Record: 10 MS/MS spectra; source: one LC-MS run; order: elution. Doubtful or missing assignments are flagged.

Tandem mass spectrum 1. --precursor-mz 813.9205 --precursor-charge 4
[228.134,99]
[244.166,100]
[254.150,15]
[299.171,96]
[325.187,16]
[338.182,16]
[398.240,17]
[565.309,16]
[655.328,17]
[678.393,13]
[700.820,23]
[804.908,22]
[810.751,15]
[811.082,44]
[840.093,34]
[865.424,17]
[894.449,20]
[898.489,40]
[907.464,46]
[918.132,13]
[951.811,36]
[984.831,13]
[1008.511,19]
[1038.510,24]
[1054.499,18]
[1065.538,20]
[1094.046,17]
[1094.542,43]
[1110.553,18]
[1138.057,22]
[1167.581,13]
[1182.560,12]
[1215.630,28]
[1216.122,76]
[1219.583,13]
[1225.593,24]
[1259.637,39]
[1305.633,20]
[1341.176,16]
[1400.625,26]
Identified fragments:
y(2): 244.166
b(2): 228.134
b(3): 299.171
y(22)^2+i: 1216.122
y(22)^3+i: 811.082
y(8): 898.489
y(22)^2: 1215.630
y(11): 1225.593
y(20)^2: 1110.553
internal PVLTED: 655.328
b(4): 398.240
y(22)^3: 810.751
b(22)-H2O^2: 1167.581
First choice: NIAVTAYSPLGSPDRPWAKPDDPVLTEDPK as its M+3 isotope 0.90

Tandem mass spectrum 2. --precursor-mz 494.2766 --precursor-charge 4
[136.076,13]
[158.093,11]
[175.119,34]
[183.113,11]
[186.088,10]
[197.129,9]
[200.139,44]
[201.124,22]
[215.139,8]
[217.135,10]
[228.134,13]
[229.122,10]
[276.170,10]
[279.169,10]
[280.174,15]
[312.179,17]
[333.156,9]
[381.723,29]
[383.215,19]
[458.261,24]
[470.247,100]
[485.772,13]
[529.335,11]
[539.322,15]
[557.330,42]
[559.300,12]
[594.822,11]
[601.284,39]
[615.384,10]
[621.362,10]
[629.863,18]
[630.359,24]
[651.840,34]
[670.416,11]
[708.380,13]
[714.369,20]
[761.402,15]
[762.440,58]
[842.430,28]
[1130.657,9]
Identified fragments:
y(4): 470.247
internal IN-CO: 200.139
b(5): 557.330
y(5): 601.284
y(11)^2: 651.840
y(1): 175.119
y(7): 842.430
b(4): 458.261
internal TV: 201.124
y(6): 714.369
y(3): 383.215
b(11)^2: 629.863
y(2): 312.179
b(5)-H2O: 539.322
y(12)^2: 708.380
internal IN: 228.134
y(9)^2: 559.300
internal TV-H2O: 183.113
a(5): 529.335
y(10)^2: 594.822
b(6): 670.416
y(1)-NH3: 158.093
internal NA: 186.088
b(5)^2: 279.169
internal FK: 276.170
b(10): 1130.657
internal NAF: 333.156
First choice: KLDTVINAFKQIMSAHR as its M+2 isotope 0.99

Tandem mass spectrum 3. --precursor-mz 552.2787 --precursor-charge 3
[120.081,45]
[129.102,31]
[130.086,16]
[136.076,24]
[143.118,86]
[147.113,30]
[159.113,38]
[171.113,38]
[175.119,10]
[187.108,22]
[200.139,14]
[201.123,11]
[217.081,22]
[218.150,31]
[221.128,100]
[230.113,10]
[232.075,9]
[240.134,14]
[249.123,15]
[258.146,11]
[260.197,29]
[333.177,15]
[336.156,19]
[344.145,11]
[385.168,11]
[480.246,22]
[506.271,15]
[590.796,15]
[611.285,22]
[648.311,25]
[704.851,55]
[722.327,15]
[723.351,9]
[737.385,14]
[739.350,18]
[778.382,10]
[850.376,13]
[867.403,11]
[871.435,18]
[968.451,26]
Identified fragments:
a(2): 143.118
imm. F: 120.081
b(2): 171.113
internal VS-CO: 159.113
y(2): 218.150
y(1)-H2O: 129.102
y(1): 147.113
y(8): 968.451
y(4): 480.246
y(5): 611.285
internal SE: 217.081
internal VS: 187.108
y(6): 739.350
y(1)-NH3: 130.086
y(3): 333.177
b(3)-H2O: 240.134
y(2)-H2O: 200.139
y(7)-NH3: 850.376
y(7): 867.403
y(2)-NH3: 201.123
b(3): 258.146
internal TQ: 230.113
First choice: AVSVSEITQQMFDAK as its M+1 isotope 0.99

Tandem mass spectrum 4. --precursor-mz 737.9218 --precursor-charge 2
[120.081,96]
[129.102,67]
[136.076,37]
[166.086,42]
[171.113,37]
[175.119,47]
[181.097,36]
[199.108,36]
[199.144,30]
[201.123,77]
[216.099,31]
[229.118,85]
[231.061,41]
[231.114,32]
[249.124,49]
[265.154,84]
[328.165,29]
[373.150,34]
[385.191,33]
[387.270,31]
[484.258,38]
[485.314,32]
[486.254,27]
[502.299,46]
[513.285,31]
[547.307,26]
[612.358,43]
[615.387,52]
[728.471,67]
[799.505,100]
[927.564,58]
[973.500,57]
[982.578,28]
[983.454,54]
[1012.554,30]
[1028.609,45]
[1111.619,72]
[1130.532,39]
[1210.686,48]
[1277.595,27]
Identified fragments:
imm. F: 120.081
b(2): 229.118
y(2): 265.154
a(2): 201.123
b(11): 1111.619
b(12): 1210.686
y(1): 166.086
internal PGMVV: 484.258
internal PGMV: 385.191
b(10): 1012.554
b(5): 486.254
b(11)-H2O^2: 547.307
First choice: VETGVLKPGMVVVF 0.90

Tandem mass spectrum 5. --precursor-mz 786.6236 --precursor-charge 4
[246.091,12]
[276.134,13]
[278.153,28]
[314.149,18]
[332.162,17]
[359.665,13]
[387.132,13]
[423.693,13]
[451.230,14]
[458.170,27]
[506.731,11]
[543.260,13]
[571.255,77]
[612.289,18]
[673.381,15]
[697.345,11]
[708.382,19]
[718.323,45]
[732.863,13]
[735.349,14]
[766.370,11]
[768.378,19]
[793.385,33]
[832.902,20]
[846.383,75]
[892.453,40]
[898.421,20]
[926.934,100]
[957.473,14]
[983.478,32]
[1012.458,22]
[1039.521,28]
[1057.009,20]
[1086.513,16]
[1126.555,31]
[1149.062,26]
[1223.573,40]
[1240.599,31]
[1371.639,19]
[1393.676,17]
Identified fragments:
y(17)^2: 926.934
b(5): 571.255
b(7): 846.383
b(6): 718.323
y(10): 1223.573
y(18)^2: 983.478
y(2): 278.153
b(4): 458.170
y(21)^2: 1149.062
b(9)-H2O: 1012.458
y(19)^2: 1057.009
y(16)^2: 898.421
y(15)^2: 832.902
y(14)^2: 768.378
y(10)^2: 612.289
internal PSF-H2O: 314.149
internal PSF: 332.162
y(12): 1393.676
y(9): 1086.513
y(8): 957.473
a(5): 543.260
internal FQ: 276.134
b(3): 387.132
y(13)^2: 732.863
y(21)^3: 766.370
y(12)^2: 697.345
First choice: C[Carbamidomethyl]PEALFQPSFLGMEAAGIHETTYNSIMK as its M+1 isotope 0.98

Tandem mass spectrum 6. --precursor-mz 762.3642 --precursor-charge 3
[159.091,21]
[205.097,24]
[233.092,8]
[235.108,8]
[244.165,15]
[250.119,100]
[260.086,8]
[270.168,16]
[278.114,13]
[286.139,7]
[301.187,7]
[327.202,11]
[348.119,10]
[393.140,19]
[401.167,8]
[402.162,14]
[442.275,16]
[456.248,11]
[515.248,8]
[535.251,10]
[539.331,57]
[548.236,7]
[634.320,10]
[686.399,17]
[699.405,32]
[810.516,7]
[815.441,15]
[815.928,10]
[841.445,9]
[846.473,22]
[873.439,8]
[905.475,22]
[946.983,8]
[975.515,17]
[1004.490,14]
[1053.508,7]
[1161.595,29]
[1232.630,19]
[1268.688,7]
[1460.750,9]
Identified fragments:
a(2): 250.119
y(6): 699.405
y(9): 1161.595
y(7): 846.473
imm. W: 159.091
y(10): 1232.630
b(3): 393.140
y(8): 975.515
y(2): 244.165
y(17)^2: 1004.490
b(2): 278.114
internal PETK: 456.248
internal TKP: 327.202
y(14)^2: 815.928
y(12): 1460.750
y(15)^2: 873.439
y(16)^2: 946.983
internal DGLD: 401.167
internal DGL: 286.139
First choice: [Carbamidomethyl]-GYDFDGLDLAWEFPETKPK 0.65

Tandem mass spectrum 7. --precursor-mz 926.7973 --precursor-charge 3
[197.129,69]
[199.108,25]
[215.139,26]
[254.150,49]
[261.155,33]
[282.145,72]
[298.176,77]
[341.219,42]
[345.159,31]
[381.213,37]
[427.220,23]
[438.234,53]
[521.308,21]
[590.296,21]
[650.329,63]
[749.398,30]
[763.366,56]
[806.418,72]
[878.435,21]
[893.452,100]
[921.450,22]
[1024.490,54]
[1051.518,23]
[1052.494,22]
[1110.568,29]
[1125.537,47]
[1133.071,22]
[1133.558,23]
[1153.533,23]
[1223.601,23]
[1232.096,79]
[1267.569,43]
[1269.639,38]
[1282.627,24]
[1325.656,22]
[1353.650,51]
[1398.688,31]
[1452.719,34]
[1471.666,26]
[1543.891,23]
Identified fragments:
y(8): 893.452
y(22)^2: 1232.096
b(3)-H2O: 298.176
y(7): 806.418
b(2)-H2O: 197.129
y(5): 650.329
y(9): 1024.490
y(12): 1353.650
y(10): 1125.537
y(13): 1452.719
y(6): 749.398
b(2): 215.139
internal TP: 199.108
y(23)^2: 1282.627
y(22)-NH3^2: 1223.601
y(19)^2: 1051.518
First choice: LTTPTYGDLNHLVS[Formyl]LTMSGVTTC[Carbamidomethyl]LR 0.80 / LTTPTYGDLNHLVSLT[Formyl]MSGVTTC[Carbamidomethyl]LR 0.10

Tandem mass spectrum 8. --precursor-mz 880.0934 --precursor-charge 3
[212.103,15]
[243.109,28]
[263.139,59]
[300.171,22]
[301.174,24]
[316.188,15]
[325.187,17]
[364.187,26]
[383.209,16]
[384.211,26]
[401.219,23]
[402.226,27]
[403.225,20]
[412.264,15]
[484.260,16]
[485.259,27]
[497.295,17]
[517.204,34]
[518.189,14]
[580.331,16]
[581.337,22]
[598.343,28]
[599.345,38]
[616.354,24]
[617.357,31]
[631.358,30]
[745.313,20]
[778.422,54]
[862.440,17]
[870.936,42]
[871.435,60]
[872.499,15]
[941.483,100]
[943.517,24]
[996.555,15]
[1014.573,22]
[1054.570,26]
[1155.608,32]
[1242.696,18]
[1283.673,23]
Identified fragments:
y(7): 941.483
y(6): 778.422
y(9): 1155.608
y(5): 631.358
b(2): 243.109
y(8): 1054.570
y(10): 1283.673
First choice: NQGATC[Carbamidomethyl]YMNSLLQTLYFTNQLR as its M+2 isotope 0.90

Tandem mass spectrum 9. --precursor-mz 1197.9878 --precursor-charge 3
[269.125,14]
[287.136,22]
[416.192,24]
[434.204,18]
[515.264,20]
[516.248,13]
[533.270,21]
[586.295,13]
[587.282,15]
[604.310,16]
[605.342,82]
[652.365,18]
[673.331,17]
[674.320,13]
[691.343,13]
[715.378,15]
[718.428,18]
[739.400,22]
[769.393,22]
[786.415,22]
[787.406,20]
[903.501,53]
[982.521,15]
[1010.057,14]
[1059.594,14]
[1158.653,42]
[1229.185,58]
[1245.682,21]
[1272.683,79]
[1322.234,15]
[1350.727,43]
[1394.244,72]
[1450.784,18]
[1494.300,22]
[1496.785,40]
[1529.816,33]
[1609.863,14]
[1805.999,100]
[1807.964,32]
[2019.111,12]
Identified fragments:
y(17): 1805.999
y(5): 605.342
y(24)^2: 1272.683
y(27)^2: 1394.244
y(23)^2: 1229.185
y(17)^2: 903.501
y(26)^2: 1350.727
y(10): 1158.653
y(14): 1496.785
y(30)^2: 1529.816
b(4)-H2O: 416.192
y(29)^2: 1494.300
b(3): 287.136
b(8)-H2O: 786.415
b(5): 533.270
y(11): 1245.682
b(5)-H2O: 515.264
b(8)-NH3: 787.406
b(4): 434.204
internal PLEVNV: 652.365
y(6): 718.428
y(28)^2: 1450.784
b(7)-H2O: 673.331
b(6): 604.310
b(6)-NH3: 587.282
y(25)^2: 1322.234
b(3)-H2O: 269.125
y(19)^2: 1010.057
y(20)^2: 1059.594
y(15): 1609.863
b(6)-H2O: 586.295
b(5)-NH3: 516.248
b(7)-NH3: 674.320
b(7): 691.343
y(19): 2019.111
First choice: ANTFVASLSGVSPLEVNVPVIGGHSPETIIPVFSR as its M+1 isotope 0.90

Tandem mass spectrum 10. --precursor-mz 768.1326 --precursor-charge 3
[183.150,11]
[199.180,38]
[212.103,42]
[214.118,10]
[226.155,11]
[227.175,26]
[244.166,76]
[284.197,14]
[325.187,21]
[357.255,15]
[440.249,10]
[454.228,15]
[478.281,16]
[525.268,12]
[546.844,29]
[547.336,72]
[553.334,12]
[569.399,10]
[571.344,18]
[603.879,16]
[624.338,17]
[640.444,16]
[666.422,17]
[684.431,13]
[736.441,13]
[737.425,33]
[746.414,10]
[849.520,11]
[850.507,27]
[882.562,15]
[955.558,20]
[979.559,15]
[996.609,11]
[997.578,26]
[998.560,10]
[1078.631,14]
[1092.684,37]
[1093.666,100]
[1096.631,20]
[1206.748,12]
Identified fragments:
y(10): 1093.666
y(2): 244.166
y(10)^2: 547.336
internal PN: 212.103
a(2): 199.180
b(2): 227.175
b(11): 997.578
internal LPN: 325.187
b(12): 1096.631
b(6): 571.344
internal PNIQ[Deamidated]AV: 624.338
b(7)-H2O: 666.422
y(6): 640.444
y(11)^2: 603.879
y(8): 882.562
b(11)-H2O: 979.559
internal PNIQ[Deamidated]: 454.228
y(3): 357.255
b(12)-H2O: 1078.631
internal AVL: 284.197
b(7): 684.431
b(6)-H2O: 553.334
y(11): 1206.748
internal PNIQ[Deamidated]A: 525.268
y(9): 996.609
y(2)-H2O: 226.155
internal GGV: 214.118
y(5): 569.399
First choice: LLSGVTIAQGGVLPNIQ[Deamidated]AVLLPK 0.80 / LLSGVTIAQGGVLPN[Deamidated]IQAVLLPK 0.15

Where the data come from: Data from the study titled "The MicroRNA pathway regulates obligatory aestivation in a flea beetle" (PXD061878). The biological source of the sample is Psylliodes chrysocephalus. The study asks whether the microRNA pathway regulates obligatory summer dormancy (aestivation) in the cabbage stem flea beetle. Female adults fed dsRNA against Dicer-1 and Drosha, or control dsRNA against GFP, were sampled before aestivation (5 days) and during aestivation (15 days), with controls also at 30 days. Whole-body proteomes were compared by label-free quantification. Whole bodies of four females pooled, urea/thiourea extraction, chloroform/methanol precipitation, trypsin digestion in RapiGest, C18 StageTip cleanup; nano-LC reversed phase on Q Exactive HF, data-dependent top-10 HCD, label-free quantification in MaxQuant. Experimental condition: material: whole body, adult females (pool of 4). The digestion used trypsin. How were the ions fragmented? By HCD.